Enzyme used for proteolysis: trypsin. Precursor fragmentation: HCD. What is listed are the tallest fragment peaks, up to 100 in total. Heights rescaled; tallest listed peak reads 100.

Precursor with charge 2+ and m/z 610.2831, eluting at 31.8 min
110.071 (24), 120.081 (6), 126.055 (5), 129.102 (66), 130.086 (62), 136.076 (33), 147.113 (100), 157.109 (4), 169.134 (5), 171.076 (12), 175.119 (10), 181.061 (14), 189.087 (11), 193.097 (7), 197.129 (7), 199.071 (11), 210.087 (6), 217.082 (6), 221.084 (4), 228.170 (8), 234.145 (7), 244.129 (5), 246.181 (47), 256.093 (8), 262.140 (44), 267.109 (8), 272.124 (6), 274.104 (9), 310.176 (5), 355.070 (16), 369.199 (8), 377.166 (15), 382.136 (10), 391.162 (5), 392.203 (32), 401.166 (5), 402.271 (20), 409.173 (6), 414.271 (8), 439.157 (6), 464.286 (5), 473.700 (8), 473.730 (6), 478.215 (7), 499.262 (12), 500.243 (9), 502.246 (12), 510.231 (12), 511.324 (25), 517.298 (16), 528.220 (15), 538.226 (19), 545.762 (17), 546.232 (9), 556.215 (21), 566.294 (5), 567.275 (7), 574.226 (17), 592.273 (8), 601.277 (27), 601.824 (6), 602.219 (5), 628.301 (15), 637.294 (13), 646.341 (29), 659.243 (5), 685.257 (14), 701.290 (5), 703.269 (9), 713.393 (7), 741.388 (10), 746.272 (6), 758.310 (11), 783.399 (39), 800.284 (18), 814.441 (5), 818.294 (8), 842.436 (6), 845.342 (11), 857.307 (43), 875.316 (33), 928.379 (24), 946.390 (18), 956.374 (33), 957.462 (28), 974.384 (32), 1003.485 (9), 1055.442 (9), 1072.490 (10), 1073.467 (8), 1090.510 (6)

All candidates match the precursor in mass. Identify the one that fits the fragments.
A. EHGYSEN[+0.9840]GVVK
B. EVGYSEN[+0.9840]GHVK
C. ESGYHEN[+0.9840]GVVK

C, sequence ESGYHEN[+0.9840]GVVK.

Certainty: very high
Assigned peaks:
Imm-H 110.071
y1-H2O 129.102
y1-NH3 130.086
Imm-Y 136.076
y1 147.113
a2 189.087
b2-H2O 199.071
b2 217.082
y2-H2O 228.170
y2 246.181
b3-H2O 256.093
int(HE) 267.109
int(N[+0.9840]GV) 272.124
b3 274.104
int(HEN[+0.9840]) 382.136
y7++ 392.203
int(EN[+0.9840]GV) 401.166
y4 402.271
int(HEN[+0.9840]G) 439.157
y8++ 473.730
y9++ 502.246
y5 517.298
b10-H2O++ 528.220
y10++ 545.762
a5 546.232
b5-H2O 556.215
b5 574.226
parent-H2O++ 601.277
y6 646.341
b6-H2O 685.257
b6 703.269
y7 783.399
b7-H2O 800.284
b7 818.294
b8-H2O 857.307
b8 875.316
a9 946.390
b9-H2O 956.374
b9 974.384
y9 1003.485
b10-H2O 1055.442
y10 1090.510